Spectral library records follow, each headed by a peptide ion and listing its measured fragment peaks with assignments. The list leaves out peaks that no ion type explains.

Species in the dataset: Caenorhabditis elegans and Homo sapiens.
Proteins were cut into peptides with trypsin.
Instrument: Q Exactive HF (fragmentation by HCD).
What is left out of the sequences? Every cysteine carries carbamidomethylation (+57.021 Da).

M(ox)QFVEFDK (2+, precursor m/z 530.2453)
84.045|52% imm E-H2O
84.081|75% imm K-NH3
88.040|28% imm D
101.071|46% imm Q
102.056|60% imm E
104.053|14% imm M
120.081|77% imm F
129.103|100% y1-H2O
130.087|68% y1-NH3
147.113|88% y1
212.104|13% b2-CH4SO
262.138|27% y2
409.208|12% y3
538.253|13% y4
637.318|15% y5
784.390|13% y6
895.409|14% y7-NH3
Assignment confidence: firm

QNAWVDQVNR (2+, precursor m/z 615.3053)
87.056|21% imm N
101.072|37% a1
112.087|20% imm R-NH3
158.092|21% y1-NH3
159.092|65% imm W
175.119|100% y1
225.098|32% b2-H2O
226.083|33% b2-NH3
243.108|26% b2
296.133|21% b3-H2O
314.145|22% b3
401.181|28% internal-WVD
483.200|20% b4-NH3
516.290|65% y4
606.299|23% precursor-H2O^2+
631.316|71% y5
730.390|66% y6
916.459|55% y7
987.504|47% y8
Assignment confidence: firm